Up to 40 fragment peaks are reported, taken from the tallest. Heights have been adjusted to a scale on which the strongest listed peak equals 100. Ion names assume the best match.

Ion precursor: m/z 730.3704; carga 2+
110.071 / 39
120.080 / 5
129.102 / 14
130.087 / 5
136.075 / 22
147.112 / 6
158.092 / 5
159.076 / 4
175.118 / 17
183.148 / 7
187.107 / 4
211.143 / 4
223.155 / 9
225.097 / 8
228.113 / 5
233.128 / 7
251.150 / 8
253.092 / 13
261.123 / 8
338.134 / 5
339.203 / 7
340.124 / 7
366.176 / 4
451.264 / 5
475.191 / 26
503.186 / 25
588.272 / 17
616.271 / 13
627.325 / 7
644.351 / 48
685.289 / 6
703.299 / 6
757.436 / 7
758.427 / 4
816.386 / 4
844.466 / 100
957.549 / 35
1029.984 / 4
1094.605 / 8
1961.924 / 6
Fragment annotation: y1 175.118, y5 644.351, y6 757.436, y7 844.466, y8 957.549, y9 1094.605, b4 503.186, b5 616.271, b6 703.299, b7 816.386, y1-NH3 158.092, y5-NH3 627.325, b6-H2O 685.289, a3 338.134, a4 475.191, a5 588.272, int. LP-CO 183.148, int. LP 211.143, int. HI-CO 223.155, int. DH-CO 225.097, int. HI 251.150, int. DH 253.092, int. PIQ 339.203, int. SDH 340.124, int. DHI 366.176, int. HISL 451.264, immonium H 110.071, immonium Y 136.075
Match: YSDHISLPIQMR
Posterior probability: 99%
Molecular formula: C64H102N18O19S | Calculated monoisotopic mass: 1458.7289 Da | Matched intensity: 86% | Backbone bonds with an ion: 6 of 11 | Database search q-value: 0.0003 | Neutral mass: 1458.726 Da

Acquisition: The sample was digested using trypsin. MS/MS acquired on Q Exactive. The software merged each recognised isotope cluster into one peak at charge 1.